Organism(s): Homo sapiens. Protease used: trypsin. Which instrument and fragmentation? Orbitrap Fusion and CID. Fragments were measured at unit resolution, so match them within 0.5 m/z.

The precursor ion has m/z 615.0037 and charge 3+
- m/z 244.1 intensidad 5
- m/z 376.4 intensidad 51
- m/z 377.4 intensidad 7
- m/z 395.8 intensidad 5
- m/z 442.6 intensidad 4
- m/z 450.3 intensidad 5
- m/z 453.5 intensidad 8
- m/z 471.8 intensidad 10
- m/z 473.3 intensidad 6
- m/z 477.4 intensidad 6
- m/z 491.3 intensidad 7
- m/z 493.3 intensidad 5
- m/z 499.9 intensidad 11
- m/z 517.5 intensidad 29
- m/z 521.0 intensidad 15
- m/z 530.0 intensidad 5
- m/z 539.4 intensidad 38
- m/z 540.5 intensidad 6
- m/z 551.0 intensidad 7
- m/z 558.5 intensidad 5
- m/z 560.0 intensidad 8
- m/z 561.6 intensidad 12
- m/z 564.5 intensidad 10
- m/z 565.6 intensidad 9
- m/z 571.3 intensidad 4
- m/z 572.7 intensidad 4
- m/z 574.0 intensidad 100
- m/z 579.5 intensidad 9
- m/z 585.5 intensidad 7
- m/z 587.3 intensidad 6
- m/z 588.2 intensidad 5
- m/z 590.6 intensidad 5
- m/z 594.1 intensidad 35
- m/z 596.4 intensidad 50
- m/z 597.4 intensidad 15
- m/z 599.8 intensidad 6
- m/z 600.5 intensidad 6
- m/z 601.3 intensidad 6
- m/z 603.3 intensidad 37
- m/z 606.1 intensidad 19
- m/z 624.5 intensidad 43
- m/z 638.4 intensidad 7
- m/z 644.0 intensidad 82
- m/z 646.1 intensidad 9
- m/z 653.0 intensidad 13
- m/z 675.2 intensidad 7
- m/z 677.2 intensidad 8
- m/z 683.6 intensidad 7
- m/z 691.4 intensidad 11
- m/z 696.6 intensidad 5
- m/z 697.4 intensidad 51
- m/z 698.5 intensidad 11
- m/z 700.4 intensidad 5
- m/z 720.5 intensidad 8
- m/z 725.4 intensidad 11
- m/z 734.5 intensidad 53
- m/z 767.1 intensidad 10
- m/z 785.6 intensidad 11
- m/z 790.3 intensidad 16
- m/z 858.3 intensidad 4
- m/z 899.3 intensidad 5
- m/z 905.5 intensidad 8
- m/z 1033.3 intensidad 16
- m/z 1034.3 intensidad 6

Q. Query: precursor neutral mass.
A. 1841.989 Da, found by subtracting 1.00728 from the m/z and multiplying the difference by 3.

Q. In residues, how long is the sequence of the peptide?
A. The peptide has 12 residues.

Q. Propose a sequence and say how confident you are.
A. [+229.1629]-FNAEVDQITGYK[+229.1629] [near certain]

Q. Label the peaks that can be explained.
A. y(1) = 376.4, y(1) M+1 = 377.4, b(6)(2+) = 453.5, b(2)-H2O = 473.3, b(2) = 491.3, b(7)(2+) = 517.5, y(2) = 539.4, y(2) M+1 = 540.5, b(8)(2+) = 574.0, y(3)-NH3 = 579.5, y(3) = 596.4, y(3) M+1 = 597.4, b(9)(2+) = 624.5, b(10)-H2O(2+) = 644.0, b(10)(2+) = 653.0, b(4) = 691.4, y(4) = 697.4, y(4) M+1 = 698.5, b(5) = 790.3, b(6) = 905.5

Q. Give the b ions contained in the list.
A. b2, b4, b5, b6, b7, b8, b9 and b10.

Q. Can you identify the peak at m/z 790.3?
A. The m/z 790.3 peak is b(5), meaning the first 5 residues (FNAEV), charge 1+.